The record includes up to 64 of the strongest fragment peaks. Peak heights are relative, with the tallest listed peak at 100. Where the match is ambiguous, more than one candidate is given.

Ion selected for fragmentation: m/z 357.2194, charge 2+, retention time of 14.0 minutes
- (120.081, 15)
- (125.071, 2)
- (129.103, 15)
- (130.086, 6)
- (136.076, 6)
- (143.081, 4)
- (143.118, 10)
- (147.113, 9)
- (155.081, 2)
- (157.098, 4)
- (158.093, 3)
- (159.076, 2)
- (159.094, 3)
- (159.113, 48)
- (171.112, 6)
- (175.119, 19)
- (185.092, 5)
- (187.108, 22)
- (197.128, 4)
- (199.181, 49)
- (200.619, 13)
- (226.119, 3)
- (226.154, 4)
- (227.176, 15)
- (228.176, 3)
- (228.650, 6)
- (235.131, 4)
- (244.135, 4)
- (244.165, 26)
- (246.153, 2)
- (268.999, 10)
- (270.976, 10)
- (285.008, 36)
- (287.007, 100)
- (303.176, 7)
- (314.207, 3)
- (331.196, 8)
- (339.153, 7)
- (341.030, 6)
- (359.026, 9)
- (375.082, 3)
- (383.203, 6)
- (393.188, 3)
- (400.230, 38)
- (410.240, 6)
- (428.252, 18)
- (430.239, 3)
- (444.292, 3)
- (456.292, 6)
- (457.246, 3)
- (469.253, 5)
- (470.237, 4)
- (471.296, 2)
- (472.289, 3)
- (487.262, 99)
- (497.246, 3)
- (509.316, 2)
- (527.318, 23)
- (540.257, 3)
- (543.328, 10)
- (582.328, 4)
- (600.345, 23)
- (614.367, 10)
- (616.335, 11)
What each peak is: y1 175.119, y2 246.153, y3 303.176, y4 400.230, y4(2+) 200.619, y5 487.262, y5(2+) 244.135, y6 600.345, b2 227.176, b3 314.207, y1-NH3 158.093, y4-NH3 383.203, y5-H2O 469.253, y5-NH3 470.237, y5-H2O(2+) 235.131, y6-H2O 582.328, a2 199.181, internal PGA 226.119
Shortlist: {"LLSPGAR": "99%"}
PTMs: none
Theoretical neutral mass: 712.4232 Da
Explained intensity: 38%
Observed mass: 712.424 Da

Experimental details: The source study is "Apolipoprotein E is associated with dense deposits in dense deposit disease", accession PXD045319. Sample organism: Homo sapiens. Recorded for this sample: material: laser-microdissected glomeruli (FFPE kidney biopsy). Digestion was done with trypsin.